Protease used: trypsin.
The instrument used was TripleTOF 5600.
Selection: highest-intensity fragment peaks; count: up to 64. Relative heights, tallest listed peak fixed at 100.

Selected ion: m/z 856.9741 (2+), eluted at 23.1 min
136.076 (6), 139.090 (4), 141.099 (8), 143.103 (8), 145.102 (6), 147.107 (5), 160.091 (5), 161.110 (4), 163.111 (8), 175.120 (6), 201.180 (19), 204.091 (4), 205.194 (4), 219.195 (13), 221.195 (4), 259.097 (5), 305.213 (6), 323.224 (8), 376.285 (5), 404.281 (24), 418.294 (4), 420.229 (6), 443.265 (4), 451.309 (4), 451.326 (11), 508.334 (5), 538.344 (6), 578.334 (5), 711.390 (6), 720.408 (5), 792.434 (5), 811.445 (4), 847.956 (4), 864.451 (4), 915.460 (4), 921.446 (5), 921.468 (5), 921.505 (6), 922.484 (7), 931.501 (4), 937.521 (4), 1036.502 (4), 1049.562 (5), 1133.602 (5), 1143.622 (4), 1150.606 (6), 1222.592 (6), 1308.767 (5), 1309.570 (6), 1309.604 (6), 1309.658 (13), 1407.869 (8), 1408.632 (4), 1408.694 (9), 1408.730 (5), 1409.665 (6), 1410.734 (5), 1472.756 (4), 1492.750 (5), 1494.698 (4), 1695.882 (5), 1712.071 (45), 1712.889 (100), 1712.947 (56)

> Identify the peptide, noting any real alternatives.
(+304.21)-VSSVDGEAYVNIR [firm, 99%]

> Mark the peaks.
175.120	y1
864.451	y7
921.468	y8
1036.502	y9
1222.592	y11
1309.658	y12
404.281	b1
578.334	b3
792.434	b5
1049.562	b8
1408.694	b11-NH3
376.285	a1
847.956	parent-H2O²⁺
136.076	Imm-Y
305.213	intact tag